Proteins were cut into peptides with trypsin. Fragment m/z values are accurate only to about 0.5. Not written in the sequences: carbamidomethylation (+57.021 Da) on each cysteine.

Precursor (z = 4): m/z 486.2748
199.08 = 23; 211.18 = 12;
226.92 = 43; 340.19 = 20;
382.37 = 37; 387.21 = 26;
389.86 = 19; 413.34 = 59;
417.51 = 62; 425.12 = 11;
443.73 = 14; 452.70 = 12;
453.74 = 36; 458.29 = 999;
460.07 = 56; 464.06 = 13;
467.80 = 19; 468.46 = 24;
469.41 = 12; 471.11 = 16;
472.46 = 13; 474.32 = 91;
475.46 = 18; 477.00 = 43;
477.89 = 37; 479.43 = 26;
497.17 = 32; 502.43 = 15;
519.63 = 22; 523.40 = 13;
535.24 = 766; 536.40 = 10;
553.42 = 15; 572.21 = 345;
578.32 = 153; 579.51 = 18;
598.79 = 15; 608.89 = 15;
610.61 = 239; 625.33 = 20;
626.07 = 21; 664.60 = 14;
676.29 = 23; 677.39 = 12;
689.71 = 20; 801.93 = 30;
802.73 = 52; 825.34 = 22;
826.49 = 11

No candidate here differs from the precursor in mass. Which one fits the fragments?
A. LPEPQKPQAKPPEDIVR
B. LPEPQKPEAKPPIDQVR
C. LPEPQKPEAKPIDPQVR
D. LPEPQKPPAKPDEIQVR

Final answer: A, LPEPQKPQAKPPEDIVR.

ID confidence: confident, 99%
Matched peaks: b3 (340.19), y3 (387.21), y7 2+ (413.34), y14 3+ (535.24), y15-H2O 3+ (572.21), y15 3+ (578.32), y16 3+ (610.61), b6-NH3 (676.29), b6-NH3 isotope (677.39), y12 2+ (689.71), y14 2+ (801.93), y7 (825.34), y7 isotope (826.49)